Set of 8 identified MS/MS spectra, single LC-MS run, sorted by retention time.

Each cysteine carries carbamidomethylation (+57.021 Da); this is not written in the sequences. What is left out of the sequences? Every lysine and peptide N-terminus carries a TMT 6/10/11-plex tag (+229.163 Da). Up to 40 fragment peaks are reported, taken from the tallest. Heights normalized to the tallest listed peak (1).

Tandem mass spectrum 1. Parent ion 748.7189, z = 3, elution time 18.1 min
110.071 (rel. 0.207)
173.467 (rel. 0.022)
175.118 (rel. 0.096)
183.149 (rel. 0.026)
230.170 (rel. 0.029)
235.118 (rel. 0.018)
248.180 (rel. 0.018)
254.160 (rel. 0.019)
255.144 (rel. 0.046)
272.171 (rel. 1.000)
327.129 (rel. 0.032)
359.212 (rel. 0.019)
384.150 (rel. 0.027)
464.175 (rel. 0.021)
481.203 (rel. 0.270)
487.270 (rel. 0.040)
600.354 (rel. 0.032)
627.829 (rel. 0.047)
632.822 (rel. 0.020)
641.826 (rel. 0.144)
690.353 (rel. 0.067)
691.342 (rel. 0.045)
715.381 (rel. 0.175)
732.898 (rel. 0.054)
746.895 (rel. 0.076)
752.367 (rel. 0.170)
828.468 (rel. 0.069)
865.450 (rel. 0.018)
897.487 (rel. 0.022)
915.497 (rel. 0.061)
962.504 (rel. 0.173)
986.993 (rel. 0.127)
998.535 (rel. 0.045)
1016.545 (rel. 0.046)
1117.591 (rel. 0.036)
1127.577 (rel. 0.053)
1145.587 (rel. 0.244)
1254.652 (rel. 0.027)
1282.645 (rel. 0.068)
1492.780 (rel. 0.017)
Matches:
1. EQIDLSTEHPLPGPNDPR: 99%
PTMs: only the fixed ones | Calculated mass: 2243.1385 Da | Matched intensity: 94% | Bond coverage: 13 of 17 | Species: Chaetomium thermophilum
Explained peaks: imm(H) = 110.071 | y1+ = 175.118 | cleaved tag = 230.170 | internal-HP = 235.118 | y2-H2O+ = 254.160 | y2-NH3+ = 255.144 | y2+ = 272.171 | internal-PND = 327.129 | b1+ = 359.212 | internal-GPND = 384.150 | internal-PGPND = 481.203 | b2+ = 487.270 | b3+ = 600.354 | b9-H2O++ = 632.822 | b9++ = 641.826 | b10++ = 690.353 | b4+ = 715.381 | b11++ = 746.895 | y7+ = 752.367 | b5+ = 828.468 | y8+ = 865.450 | b6-H2O+ = 897.487 | b6+ = 915.497 | y9+ = 962.504 | b16++ = 986.993 | b7-H2O+ = 998.535 | b7+ = 1016.545 | a8+ = 1117.591 | b8-H2O+ = 1127.577 | b8+ = 1145.587 | a9+ = 1254.652 | b9+ = 1282.645 | b11+ = 1492.780

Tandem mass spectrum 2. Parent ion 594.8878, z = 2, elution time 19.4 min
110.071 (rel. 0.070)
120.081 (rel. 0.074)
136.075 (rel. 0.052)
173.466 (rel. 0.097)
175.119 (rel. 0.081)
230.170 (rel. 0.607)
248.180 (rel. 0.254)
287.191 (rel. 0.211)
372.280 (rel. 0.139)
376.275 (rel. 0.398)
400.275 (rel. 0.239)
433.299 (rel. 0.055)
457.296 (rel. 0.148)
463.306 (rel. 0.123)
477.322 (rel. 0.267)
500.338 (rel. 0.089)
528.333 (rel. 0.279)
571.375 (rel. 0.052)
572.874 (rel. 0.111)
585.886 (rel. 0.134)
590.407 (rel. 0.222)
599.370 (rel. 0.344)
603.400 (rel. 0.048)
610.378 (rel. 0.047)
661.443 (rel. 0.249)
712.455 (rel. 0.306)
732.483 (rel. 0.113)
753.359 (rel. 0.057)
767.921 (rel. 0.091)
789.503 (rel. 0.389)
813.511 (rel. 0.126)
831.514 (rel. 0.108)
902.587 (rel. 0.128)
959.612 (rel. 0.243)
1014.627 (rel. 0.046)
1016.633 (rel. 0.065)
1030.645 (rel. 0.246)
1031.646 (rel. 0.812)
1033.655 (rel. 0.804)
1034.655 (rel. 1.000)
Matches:
1. GLGAALTK: 99%
PTMs: only the fixed ones | Calculated mass: 1187.7644 Da | Matched intensity: 48% | Bond coverage: 7 of 7 | Species: Chaetomium thermophilum
Explained peaks: cleaved tag = 230.170 | b1+ = 287.191 | a2+ = 372.280 | y1+ = 376.275 | b2+ = 400.275 | b3+ = 457.296 | y2+ = 477.322 | a4+ = 500.338 | b4+ = 528.333 | a5+ = 571.375 | parent-H2O++ = 585.886 | y3+ = 590.407 | b5+ = 599.370 | y4+ = 661.443 | b6+ = 712.455 | y5+ = 732.483 | y6+ = 789.503 | y7+ = 902.587

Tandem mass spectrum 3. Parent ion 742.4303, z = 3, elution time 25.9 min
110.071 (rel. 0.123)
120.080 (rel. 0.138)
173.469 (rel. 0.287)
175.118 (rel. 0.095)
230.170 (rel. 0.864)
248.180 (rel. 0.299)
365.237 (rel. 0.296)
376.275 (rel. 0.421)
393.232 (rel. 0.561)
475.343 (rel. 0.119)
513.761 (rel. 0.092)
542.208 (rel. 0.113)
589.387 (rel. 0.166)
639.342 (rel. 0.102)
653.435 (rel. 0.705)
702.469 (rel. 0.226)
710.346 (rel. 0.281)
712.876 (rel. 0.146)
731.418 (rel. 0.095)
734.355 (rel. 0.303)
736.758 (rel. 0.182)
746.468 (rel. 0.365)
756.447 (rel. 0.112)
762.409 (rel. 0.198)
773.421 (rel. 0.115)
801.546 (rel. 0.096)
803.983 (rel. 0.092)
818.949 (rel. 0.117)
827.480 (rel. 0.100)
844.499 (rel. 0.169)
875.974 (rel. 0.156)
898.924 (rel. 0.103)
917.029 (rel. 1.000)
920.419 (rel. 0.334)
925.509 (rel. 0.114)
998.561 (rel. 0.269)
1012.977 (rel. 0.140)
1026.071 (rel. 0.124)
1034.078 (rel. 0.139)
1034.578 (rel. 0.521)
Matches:
1. YPEDADKFVLNVK: 99%
PTMs: only the fixed ones | Calculated mass: 2224.2712 Da | Matched intensity: 68% | Bond coverage: 10 of 12 | Species: Chaetomium thermophilum
Explained peaks: imm(F) = 120.080 | cleaved tag = 230.170 | a1+ = 365.237 | y1+ = 376.275 | b1+ = 393.232 | y2+ = 475.343 | y3+ = 589.387 | b7++ = 639.342 | y7++ = 653.435 | y4+ = 702.469 | b8++ = 712.876 | b4+ = 734.355 | parent-NH3+++ = 736.758 | y9++ = 746.468 | b9++ = 762.409 | y5+ = 801.546 | y10++ = 803.983 | b10++ = 818.949 | b11++ = 875.974 | y12++ = 917.029 | b6+ = 920.419 | b12++ = 925.509

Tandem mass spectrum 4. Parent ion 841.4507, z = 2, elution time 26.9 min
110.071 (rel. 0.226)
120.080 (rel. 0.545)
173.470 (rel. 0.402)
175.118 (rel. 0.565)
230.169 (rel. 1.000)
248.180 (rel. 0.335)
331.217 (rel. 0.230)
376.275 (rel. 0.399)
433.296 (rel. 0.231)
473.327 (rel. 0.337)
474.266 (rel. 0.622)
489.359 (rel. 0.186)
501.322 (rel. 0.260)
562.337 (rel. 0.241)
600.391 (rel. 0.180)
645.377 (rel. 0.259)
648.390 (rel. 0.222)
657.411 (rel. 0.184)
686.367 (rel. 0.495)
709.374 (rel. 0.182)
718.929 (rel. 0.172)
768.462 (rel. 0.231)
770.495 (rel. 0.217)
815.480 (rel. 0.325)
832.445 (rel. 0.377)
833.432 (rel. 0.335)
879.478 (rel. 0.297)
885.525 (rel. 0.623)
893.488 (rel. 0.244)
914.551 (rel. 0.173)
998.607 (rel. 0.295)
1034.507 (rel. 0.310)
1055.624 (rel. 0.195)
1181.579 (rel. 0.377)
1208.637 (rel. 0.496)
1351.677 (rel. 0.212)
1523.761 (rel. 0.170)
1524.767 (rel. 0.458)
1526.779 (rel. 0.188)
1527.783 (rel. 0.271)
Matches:
1. TGLFSASLSDAVER: 90%
PTMs: only the fixed ones | Calculated mass: 1680.8886 Da | Matched intensity: 44% | Bond coverage: 6 of 13 | Species: Chaetomium thermophilum
Explained peaks: imm(F) = 120.080 | y1+ = 175.118 | cleaved tag = 230.169 | b1+ = 331.217 | a3+ = 473.327 | y4+ = 474.266 | b3+ = 501.322 | b4+ = 648.390 | parent-H2O++ = 832.445 | b7+ = 893.488 | y10+ = 1034.507 | y11+ = 1181.579 | b10+ = 1208.637 | y13+ = 1351.677

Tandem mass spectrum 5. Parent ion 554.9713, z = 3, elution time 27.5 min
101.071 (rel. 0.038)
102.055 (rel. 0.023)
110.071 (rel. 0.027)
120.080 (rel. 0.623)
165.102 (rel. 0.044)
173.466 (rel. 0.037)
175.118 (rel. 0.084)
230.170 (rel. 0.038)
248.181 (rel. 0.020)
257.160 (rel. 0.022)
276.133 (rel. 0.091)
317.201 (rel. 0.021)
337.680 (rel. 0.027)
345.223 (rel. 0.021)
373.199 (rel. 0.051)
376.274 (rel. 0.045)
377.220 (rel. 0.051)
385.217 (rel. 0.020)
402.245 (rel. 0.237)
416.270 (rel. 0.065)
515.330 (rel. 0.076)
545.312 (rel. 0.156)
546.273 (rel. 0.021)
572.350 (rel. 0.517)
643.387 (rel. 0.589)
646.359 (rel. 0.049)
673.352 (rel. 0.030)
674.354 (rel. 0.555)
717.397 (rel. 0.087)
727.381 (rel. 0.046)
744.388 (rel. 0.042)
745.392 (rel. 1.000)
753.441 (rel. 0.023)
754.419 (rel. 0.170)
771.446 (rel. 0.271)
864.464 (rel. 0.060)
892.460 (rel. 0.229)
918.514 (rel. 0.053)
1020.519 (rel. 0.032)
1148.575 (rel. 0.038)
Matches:
1. SVEEAFQAGIGAVR: 99%
PTMs: only the fixed ones | Calculated mass: 1661.8940 Da | Matched intensity: 93% | Bond coverage: 12 of 13 | Species: Chaetomium thermophilum
Explained peaks: imm(Q) = 101.071 | imm(E) = 102.055 | imm(F) = 120.080 | y1+ = 175.118 | cleaved tag = 230.170 | y2-NH3+ = 257.160 | internal-FQ = 276.133 | b1+ = 317.201 | y3+ = 345.223 | y4-NH3+ = 385.217 | y4+ = 402.245 | b2+ = 416.270 | y5+ = 515.330 | b3+ = 545.312 | y6+ = 572.350 | y7+ = 643.387 | a4+ = 646.359 | b4+ = 674.354 | a5+ = 717.397 | b5-H2O+ = 727.381 | b5+ = 745.392 | y8-NH3+ = 754.419 | y8+ = 771.446 | a6+ = 864.464 | b6+ = 892.460 | y9+ = 918.514 | b7+ = 1020.519 | b9+ = 1148.575

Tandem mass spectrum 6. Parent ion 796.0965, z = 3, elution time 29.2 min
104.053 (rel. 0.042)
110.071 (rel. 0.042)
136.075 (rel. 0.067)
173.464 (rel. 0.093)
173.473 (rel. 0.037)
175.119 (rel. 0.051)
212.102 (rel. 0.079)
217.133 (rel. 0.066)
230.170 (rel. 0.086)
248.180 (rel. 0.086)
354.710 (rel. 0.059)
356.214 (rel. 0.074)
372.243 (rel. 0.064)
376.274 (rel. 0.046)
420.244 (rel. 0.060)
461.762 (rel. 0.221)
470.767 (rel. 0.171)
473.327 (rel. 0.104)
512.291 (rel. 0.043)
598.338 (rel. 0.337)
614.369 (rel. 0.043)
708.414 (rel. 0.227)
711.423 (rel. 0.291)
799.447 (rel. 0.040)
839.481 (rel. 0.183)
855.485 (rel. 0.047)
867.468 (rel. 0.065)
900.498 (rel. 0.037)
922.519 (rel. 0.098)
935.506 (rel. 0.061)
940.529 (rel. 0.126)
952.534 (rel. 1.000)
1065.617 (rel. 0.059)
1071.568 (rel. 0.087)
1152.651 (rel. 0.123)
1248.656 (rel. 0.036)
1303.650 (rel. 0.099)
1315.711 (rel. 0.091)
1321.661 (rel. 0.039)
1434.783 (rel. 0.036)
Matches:
1. AAPEIQTMYSIPFPVSHIR: 99%
PTMs: only the fixed ones | Calculated mass: 2385.2718 Da | Matched intensity: 72% | Bond coverage: 13 of 18 | Species: Chaetomium thermophilum
Explained peaks: imm(M) = 104.053 | imm(H) = 110.071 | imm(Y) = 136.075 | y1+ = 175.119 | cleaved tag = 230.170 | y6++ = 354.710 | b2+ = 372.243 | y4+ = 512.291 | b4+ = 598.338 | y6+ = 708.414 | b5+ = 711.423 | b6+ = 839.481 | y7+ = 855.485 | b7-H2O+ = 922.519 | y8-NH3+ = 935.506 | b7+ = 940.529 | y8+ = 952.534 | y9+ = 1065.617 | b8+ = 1071.568 | y10+ = 1152.651 | b10-H2O+ = 1303.650 | y11+ = 1315.711 | b10+ = 1321.661

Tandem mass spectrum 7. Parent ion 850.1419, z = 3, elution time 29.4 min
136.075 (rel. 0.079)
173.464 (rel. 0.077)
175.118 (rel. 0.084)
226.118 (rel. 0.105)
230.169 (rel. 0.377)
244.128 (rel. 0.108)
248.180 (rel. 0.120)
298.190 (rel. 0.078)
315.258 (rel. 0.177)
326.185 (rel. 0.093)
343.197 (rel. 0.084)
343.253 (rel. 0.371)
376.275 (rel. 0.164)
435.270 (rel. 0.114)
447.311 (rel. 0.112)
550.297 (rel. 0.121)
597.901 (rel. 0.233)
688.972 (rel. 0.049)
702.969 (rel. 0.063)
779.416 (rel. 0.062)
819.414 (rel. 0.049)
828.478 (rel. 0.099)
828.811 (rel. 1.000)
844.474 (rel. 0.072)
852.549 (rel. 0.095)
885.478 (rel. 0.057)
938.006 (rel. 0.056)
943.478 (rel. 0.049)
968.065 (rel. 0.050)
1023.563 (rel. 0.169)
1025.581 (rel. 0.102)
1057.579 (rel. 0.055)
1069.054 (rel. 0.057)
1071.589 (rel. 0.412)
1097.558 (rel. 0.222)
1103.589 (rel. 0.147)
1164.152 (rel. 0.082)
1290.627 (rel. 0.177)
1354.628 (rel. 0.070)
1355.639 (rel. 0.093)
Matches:
1. LPGINIKPISGSM(ox)TDDLFR: 90%
PTMs: oxidation on M13 | Calculated mass: 2547.4136 Da | Matched intensity: 63% | Bond coverage: 6 of 18 | Species: Chaetomium thermophilum
Explained peaks: y1+ = 175.118 | cleaved tag = 230.169 | a1+ = 315.258 | b1+ = 343.253 | y3+ = 435.270 | y4+ = 550.297 | b7++ = 597.901 | b9++ = 702.969 | parent-CH4SO+++ = 828.811 | parent-NH3+++ = 844.474 | internal-PGINIK = 852.549 | b16++ = 1057.579 | y18-CH4SO++ = 1071.589 | y18++ = 1103.589 | y12-CH4SO+ = 1290.627 | y12+ = 1354.628 | y12+ isotope = 1355.639

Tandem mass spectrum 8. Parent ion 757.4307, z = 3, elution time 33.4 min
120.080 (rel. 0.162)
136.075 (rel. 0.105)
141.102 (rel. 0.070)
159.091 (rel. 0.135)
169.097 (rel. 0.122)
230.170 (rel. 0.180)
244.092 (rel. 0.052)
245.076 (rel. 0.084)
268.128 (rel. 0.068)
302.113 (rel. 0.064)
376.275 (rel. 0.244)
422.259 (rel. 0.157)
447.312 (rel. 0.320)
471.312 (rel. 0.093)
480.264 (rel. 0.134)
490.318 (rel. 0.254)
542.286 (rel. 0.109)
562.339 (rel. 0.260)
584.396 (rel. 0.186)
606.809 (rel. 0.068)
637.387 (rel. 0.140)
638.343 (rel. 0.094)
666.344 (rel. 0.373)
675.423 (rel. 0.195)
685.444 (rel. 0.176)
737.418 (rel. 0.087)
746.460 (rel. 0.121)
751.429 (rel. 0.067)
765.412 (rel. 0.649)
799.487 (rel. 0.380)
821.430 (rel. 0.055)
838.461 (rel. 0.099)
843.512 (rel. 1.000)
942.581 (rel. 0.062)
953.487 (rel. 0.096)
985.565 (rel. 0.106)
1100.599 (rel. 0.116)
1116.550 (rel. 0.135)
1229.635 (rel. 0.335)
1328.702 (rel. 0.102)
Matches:
1. LQITNWDEVVPALDAK: 99%
PTMs: only the fixed ones | Calculated mass: 2269.2724 Da | Matched intensity: 63% | Bond coverage: 14 of 15 | Species: Chaetomium thermophilum
Explained peaks: internal-PA-CO = 141.102 | imm(W) = 159.091 | internal-PA = 169.097 | cleaved tag = 230.170 | internal-DE = 245.076 | internal-WD = 302.113 | y1+ = 376.275 | y6++ = 422.259 | y2+ = 447.312 | b2+ = 471.312 | y3+ = 562.339 | b3+ = 584.396 | y4+ = 675.423 | b4+ = 685.444 | y5+ = 746.460 | parent-H2O+++ = 751.429 | b5+ = 799.487 | y6+ = 843.512 | y7+ = 942.581 | b6+ = 985.565 | b7+ = 1100.599 | b8+ = 1229.635 | b9+ = 1328.702

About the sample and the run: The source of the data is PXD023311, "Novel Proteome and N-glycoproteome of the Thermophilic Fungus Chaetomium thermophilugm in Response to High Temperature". The material is from Thermochaetoides thermophila. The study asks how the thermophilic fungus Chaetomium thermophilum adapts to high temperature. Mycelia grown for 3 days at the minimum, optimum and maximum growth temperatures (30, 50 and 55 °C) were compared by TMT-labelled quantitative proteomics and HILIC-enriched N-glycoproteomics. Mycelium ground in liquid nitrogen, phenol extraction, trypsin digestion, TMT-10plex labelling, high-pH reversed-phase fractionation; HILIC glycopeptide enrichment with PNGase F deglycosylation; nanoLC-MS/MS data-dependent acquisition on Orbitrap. Experimental condition: strain: CGMCC 3.17990; material: mycelium; medium: CCM medium; time: 3 days growth; temperature: 30, 50 and 55 °C mixed in one TMT set; fraction: 5. The proteins underwent trypsin digestion. The mass spectrometer used was Q Exactive Plus, with HCD as the fragmentation method.